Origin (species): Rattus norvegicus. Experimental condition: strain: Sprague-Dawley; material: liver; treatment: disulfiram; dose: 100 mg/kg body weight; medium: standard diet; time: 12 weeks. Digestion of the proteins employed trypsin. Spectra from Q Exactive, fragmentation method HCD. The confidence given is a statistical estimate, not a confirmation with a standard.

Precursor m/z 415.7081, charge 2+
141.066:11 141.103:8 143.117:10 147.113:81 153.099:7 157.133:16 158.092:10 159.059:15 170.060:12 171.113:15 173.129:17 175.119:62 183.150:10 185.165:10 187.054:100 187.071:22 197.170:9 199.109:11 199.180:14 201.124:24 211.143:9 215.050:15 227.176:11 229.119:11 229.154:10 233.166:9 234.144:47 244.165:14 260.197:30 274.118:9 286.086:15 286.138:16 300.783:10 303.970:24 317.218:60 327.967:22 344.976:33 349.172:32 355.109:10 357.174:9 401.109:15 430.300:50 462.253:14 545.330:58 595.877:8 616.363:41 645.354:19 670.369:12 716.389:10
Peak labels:
m/z 147.11: y1
m/z 260.20: y2
m/z 317.22: y3
m/z 430.30: y4
m/z 545.33: y5
m/z 616.36: y6
m/z 215.05: b2
m/z 286.09: b3
m/z 401.11: b4
m/z 670.37: y7-NH3
m/z 187.05: a2
m/z 143.12: int. LG-CO
m/z 171.11: int. LG
m/z 187.07: int. AD
m/z 201.12: int. DL-CO
m/z 229.12: int. DL
m/z 286.14: int. DLG
m/z 357.17: int. ADLG
Proposed peptide: C(+39.99)AADLGLK (75%) / none of these (25%)
Precursor neutral mass: 829.402 Da